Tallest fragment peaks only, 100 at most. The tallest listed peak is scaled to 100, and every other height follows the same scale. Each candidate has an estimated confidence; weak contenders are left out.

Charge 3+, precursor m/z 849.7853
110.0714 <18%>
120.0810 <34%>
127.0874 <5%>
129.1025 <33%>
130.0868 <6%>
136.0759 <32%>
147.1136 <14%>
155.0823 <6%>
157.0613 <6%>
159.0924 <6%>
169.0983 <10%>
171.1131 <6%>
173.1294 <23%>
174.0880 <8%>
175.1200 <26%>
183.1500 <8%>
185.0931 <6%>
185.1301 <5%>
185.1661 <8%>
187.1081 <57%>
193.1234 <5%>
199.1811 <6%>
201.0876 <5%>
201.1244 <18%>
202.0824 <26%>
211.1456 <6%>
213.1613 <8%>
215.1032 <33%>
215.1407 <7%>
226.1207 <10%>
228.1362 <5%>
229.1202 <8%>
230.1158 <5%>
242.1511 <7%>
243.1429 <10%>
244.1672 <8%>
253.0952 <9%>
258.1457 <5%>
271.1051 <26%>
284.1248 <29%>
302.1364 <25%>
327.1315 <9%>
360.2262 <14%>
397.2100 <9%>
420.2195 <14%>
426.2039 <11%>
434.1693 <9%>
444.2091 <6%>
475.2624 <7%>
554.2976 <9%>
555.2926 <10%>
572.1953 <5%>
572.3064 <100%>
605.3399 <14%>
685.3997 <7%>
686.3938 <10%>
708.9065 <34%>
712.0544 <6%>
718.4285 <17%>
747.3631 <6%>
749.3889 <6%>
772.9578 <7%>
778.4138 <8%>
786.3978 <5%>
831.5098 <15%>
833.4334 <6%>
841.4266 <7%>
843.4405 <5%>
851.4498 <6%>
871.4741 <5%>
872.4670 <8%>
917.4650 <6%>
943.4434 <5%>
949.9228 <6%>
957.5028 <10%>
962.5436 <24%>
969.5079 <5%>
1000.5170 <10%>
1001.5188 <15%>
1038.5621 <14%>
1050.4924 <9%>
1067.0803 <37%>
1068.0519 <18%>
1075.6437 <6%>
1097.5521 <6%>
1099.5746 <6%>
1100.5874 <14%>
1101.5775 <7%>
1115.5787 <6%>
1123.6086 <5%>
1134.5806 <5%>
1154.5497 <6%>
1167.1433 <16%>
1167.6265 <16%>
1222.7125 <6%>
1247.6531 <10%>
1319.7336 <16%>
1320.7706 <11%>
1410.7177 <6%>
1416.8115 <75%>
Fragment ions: 120.0810 is imm(F), 175.1200 is y1, 187.1081 is a2, 215.1032 is b2, 228.1362 is LGG internal, 258.1457 is SLG internal, 284.1248 is b3-H2O, 302.1364 is b3, 397.2100 is b4-H2O, 420.2195 is y4, 605.3399 is y5, 708.9065 is y12++, 718.4285 is y6, 772.9578 is y13++, 831.5098 is y7, 962.5436 is y8, 1001.5188 is y17-NH3++, 1038.5621 is y18++, 1067.0803 is y19++, 1075.6437 is y9, 1123.6086 is y20++, 1167.1433 is y21++, 1222.7125 is y10, 1319.7336 is y11, 1416.8115 is y12
Assignment: DVSLGGC[Carbamidomethyl]SLNKPPFLMLLK[Carbamidomethyl]GSTR 0.75
Neutral mass: 2546.334 Da

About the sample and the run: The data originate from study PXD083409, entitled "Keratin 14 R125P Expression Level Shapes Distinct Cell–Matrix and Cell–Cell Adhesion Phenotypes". Sample: Homo sapiens. Experimental condition: material: integrin adhesion complexes from keratinocytes; time: 72 h culture; extract: DTBP-crosslinked integrin adhesion complex isolation, in-gel trypsin digestion. Enzymatic digestion was performed using trypsin. Spectrometer: Q Exactive HF.